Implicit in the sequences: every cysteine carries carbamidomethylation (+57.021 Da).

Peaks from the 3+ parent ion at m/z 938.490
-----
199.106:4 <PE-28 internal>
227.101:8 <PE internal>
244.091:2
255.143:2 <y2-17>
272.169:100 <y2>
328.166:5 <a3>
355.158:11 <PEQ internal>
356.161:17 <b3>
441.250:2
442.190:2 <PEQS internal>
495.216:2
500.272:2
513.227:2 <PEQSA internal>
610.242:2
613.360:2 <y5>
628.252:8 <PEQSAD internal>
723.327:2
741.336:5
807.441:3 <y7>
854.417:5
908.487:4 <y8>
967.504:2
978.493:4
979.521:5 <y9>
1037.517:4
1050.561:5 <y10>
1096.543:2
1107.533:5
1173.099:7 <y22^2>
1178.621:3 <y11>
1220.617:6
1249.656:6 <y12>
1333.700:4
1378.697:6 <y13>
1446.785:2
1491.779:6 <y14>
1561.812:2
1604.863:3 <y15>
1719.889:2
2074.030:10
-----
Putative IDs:
1) [Gln->pyro-Glu]-QMLLPEQSADLLLEAQAATGHIIDPR, 0.99
Formula: C123H201N33O40S
Bonds covered: 13 of 25
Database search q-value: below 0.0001
Source protein: Desmoplakin b (LOC115591463, A0A671W225)
Position in protein: 3471-3496
Neutral mass: 2812.448 Da
Residues whose order the peaks leave open: Q1-L3, P5-L11, G20-H21, I22-D24, P25-R26

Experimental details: The sample comes from Sparus aurata. Conditions of this sample: material: skin mucus; treatment: hypoxia. Proteins were digested with trypsin. Acquisition instrument: Q Exactive.